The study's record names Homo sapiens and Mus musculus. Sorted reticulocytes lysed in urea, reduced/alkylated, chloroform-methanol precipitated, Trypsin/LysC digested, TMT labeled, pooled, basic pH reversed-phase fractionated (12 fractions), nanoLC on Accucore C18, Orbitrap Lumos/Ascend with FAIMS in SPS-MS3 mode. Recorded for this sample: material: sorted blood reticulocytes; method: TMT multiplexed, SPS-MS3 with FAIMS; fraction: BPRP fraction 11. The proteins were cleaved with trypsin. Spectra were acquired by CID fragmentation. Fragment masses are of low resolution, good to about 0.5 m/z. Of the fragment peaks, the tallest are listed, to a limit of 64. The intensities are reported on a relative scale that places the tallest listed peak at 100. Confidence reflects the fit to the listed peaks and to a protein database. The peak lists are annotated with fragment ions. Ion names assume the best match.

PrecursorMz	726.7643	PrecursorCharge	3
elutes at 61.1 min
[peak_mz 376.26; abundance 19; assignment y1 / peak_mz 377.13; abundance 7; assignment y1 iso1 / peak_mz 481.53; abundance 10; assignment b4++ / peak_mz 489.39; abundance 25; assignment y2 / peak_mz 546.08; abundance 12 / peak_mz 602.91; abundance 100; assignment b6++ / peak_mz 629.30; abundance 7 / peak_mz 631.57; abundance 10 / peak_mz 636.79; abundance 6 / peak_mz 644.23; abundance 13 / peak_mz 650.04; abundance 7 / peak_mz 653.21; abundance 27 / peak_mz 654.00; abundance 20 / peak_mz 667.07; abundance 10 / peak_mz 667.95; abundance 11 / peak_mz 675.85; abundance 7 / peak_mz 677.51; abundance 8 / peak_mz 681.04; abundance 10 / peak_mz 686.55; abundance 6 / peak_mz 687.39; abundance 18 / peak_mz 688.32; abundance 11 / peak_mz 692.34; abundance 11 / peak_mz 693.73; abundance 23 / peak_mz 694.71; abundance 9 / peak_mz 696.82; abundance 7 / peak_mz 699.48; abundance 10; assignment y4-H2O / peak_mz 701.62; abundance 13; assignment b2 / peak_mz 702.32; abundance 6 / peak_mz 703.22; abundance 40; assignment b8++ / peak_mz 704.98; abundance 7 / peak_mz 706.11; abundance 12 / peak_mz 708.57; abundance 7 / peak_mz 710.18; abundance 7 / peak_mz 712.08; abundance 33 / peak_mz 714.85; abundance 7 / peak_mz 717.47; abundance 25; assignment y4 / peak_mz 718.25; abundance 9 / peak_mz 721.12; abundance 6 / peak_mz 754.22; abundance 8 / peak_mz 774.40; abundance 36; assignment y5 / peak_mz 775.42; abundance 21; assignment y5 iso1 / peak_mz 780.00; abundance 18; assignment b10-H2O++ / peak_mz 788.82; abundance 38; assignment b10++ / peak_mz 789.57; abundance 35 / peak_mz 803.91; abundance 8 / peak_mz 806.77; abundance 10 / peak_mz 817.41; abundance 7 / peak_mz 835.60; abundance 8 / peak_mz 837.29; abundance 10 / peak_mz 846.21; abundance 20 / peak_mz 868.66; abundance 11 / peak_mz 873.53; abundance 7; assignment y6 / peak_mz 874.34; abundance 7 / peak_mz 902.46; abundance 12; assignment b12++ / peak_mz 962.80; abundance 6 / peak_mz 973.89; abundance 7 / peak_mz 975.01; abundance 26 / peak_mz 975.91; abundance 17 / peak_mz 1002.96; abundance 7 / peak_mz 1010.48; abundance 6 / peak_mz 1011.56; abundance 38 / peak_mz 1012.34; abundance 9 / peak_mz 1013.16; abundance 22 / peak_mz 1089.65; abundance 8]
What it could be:
* [TMT6plex]-K[TMT6plex]NPYQDTVGDLLK[TMT6plex] (confidence 0.99)
Molecular formula: C90[13C]12H167N20[15N]3O28 | Calculated monoisotopic mass: 2177.2665 Da | Backbone bonds with an ion: 9 of 12 | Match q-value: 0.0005 | Protein match: 2-5A-dependent ribonuclease (Rnasel, Q05921) | Location: 651-663 | Organism: Mus musculus | Stretches of unproven order: K1-N2, P3-Y4, Q5-D6